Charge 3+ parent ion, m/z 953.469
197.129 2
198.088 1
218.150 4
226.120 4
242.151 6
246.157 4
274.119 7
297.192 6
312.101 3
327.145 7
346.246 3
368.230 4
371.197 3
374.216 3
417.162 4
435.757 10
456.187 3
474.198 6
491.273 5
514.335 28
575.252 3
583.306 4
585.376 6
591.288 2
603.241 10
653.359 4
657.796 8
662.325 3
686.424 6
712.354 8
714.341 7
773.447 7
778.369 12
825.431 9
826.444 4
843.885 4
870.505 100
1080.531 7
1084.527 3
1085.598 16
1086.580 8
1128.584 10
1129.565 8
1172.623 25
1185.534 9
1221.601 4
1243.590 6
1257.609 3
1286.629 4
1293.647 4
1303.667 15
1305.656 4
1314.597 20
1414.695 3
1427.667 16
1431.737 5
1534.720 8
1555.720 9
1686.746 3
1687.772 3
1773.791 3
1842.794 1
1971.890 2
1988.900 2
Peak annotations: 218.15 = y2 +AK; 346.25 = y3 +K; 514.34 = y5 +PA; 585.38 = y6 +A; 686.42 = y7 +T; 773.45 = y8 +S; 870.51 = y9 +P; 435.76 = y9++; 1085.60 = y11 +SQ; 1172.62 = y12 +S; 1303.67 = y13 +M; 1431.74 = y14 +Q; 1128.58 = y21++; 1257.61 = y23++ +EE; 274.12 = b2 +WS; 474.20 = b4 +AE; 603.24 = b5 +E; 1185.53 = b10; 1314.60 = b11 +E; 657.80 = b11++; 1427.67 = b12 +L; 714.34 = b12++; 1555.72 = b13 +Q; 778.37 = b13++; 1686.75 = b14 +M; 843.89 = b14++; 1773.79 = b15 +S; 1988.90 = b17 +SQ; 491.27 = y10-NH3++; 1286.63 = y13-NH3; 1414.70 = y14-NH3; 327.15 = b3-H2O; 456.19 = b4-H2O; 1842.79 = b16-H2O; 1971.89 = b17-NH3; 226.12 = internal QP; 242.15 = internal LQ; 297.19 = internal PAK; 368.23 = internal APAK; 417.16 = internal SAEE; 583.31 = internal PKEEV; 712.35 = internal PKEEVE
Call: WSAEEPKEEVELQMSSQPSTAPAKAK
Certainty: 0.99
Also possible: -
Modifications: none | Molecular formula: C123H196N32O44S | Calculated monoisotopic mass: 2857.3804 Da | Matched intensity: 81% | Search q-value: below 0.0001 | Protein: Developmental pluripotency-associated protein 4 (Dppa4, Q8CCG4) | Residues: 9-34 | Species: Mus musculus | Neutral mass: 2857.385 Da

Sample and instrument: The sample was sourced from Mus musculus. Sample conditions: material: nuclear extract; extract: GFP-trap immunoprecipitate. The protease used was trypsin. Spectra were acquired by HCD fragmentation; the instrument was Q Exactive HF-X.